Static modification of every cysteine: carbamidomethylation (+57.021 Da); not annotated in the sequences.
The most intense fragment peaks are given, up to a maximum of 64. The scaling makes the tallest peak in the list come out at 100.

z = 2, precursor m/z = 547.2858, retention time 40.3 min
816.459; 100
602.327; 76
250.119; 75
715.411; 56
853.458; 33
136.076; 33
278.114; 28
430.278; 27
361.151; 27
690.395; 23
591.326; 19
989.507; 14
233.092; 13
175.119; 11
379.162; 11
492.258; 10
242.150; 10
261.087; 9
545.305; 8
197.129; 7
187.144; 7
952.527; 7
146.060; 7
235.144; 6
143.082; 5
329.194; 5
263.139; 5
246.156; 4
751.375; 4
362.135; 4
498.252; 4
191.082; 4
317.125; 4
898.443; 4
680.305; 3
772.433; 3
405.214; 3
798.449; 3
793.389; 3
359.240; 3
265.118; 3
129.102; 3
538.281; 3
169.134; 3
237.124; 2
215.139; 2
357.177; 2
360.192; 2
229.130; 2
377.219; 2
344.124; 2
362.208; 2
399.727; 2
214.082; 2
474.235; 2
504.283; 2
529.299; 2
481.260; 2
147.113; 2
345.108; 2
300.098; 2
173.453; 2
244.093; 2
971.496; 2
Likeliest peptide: NYTIGDAIAR (0.99)
Molecular formula: C47H76N14O16
Precursor mass error: +0.6 ppm
Bond coverage: 8 of 9
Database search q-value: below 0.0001
Precursor neutral mass: 1092.557 Da
Peak assignments: y1 = 175.119 | y2 = 246.156 | y3 = 359.240 | y4 = 430.278 | y5 = 545.305 | y6 = 602.327 | y7 = 715.411 | y8 = 816.459 | b2 = 278.114 | b3 = 379.162 | y2-NH3 = 229.130 | y8-H2O = 798.449 | y8-H2O^2+ = 399.727 | y9-H2O^2+ = 481.260 | b2-NH3 = 261.087 | b3-H2O = 361.151 | b3-NH3 = 362.135 | b4-H2O = 474.235 | a2 = 250.119 | parent-H2O^2+ = 538.281 | internal TI-CO = 187.144 | internal TI-H2O = 197.129 | internal TI = 215.139 | internal YT-CO = 237.124 | internal GDA = 244.093 | internal YT = 265.118 | internal IGDA = 357.177 | Imm-Y = 136.076
Likely interfering peptide: AAVYVVYGPR, charge 2, m/z 547.80; its peaks: b2 = 143.082 | b3 = 242.150 | y3 = 329.194 | b4 = 405.214 | y4 = 492.258 | b5 = 504.283 | y5 = 591.326 | y6 = 690.395 | y7 = 853.458 | y8 = 952.527

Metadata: Species listed for the study: Sulfurospirillum multivorans and Sulfurospirillum cavolei NBRC 109482. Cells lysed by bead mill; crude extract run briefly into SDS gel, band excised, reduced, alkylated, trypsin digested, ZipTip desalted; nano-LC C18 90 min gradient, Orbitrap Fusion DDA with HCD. Sample conditions: material: cells; extract: crude extract, short SDS gel cleanup. The protease here was trypsin. Note that the data were acquired on Orbitrap Fusion with HCD fragmentation.